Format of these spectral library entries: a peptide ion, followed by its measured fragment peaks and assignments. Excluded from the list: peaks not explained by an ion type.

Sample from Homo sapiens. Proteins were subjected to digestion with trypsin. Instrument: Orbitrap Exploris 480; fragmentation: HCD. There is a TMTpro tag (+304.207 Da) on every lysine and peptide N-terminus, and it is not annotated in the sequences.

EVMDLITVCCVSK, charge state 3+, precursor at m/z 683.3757
201.123 15 internal-TV
434.258 24 b1
451.320 42 y1
538.352 51 y2
664.366 15 b3
779.392 100 b4
843.438 20 y5
892.477 65 b5
1088.598 19 b7-H2O
Match probability: 0.99

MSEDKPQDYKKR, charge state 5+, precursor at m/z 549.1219
112.087 13 imm. R-NH3
136.076 14 imm. Y
158.093 10 y1-NH3
175.119 100 y1
305.215 81 tag ion
401.600 51 y4³⁺
408.261 11 a1
436.255 42 b1
523.287 16 b2
600.333 25 b5²⁺
601.896 13 y4²⁺
652.330 19 b3
767.357 78 b4
770.403 16 b8²⁺
771.967 37 y7²⁺
Match probability: 0.99

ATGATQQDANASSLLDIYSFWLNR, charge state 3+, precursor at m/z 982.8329
120.081 18 imm. F
136.076 9 imm. Y
158.093 10 y1-NH3
159.092 12 imm. W
173.129 8 internal-SL-CO
175.119 32 y1
186.087 23 internal-AN
201.124 10 internal-SL
212.103 16 internal-TQ-H2O
229.119 9 internal-LD
230.114 13 internal-TQ
244.093 24 internal-QD
257.125 11 internal-QQ
272.136 16 y2-NH3
289.162 21 y2
305.215 9 tag ion
315.130 8 internal-QDA
342.202 7 internal-LLD
372.152 14 internal-QQD
376.251 35 b1
402.247 20 y3
477.299 23 b2
534.321 38 b3
577.363 16 a4
588.326 31 y4
605.358 100 b4
688.395 17 b5-H2O
706.406 65 b5
735.395 14 y5
806.471 8 a6
816.455 12 b6-H2O
822.427 24 y6
834.464 46 b6
962.524 13 b7
985.490 32 y7
1077.549 17 b8
1098.574 32 y8
1148.584 10 b9
1149.590 12 b9+i
1213.601 32 y9
1326.689 17 y10
1327.689 22 y10+i
1439.778 8 y11
1526.802 8 y12
1527.806 9 y12+i
1613.833 12 y13
1614.837 14 y13+i
Match probability: 0.99